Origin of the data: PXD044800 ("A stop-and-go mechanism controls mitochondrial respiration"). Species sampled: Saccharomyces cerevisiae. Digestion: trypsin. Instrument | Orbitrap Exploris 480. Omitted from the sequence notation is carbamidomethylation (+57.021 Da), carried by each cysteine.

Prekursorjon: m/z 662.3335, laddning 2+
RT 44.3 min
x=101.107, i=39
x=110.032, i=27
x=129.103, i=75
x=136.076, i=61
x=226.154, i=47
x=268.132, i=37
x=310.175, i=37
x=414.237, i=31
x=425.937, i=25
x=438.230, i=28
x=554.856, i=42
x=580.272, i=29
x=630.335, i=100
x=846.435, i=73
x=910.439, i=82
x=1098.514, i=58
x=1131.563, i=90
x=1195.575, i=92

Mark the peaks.
101.107 (a1) | 129.103 (y1-18) | 136.076 (Imm-Y) | 226.154 (b2) | 310.175 (y2) | 414.237 (b4) | 438.230 (y3) | 580.272 (b10-18^2) | 630.335 (precursor-64^2) | 846.435 (y7-64) | 910.439 (y7) | 1098.514 (y9) | 1131.563 (y10-64) | 1195.575 (y10)

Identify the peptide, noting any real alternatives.
* KPSTPIM[Oxidation]DQYK | 99%

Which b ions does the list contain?
b2 and b4.

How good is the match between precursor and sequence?
The deviation from the calculated m/z of 662.3343 is -1.2 ppm.

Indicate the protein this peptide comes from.
MIOREX complex component 5 (MRX5, P47007), residues 320 to 330.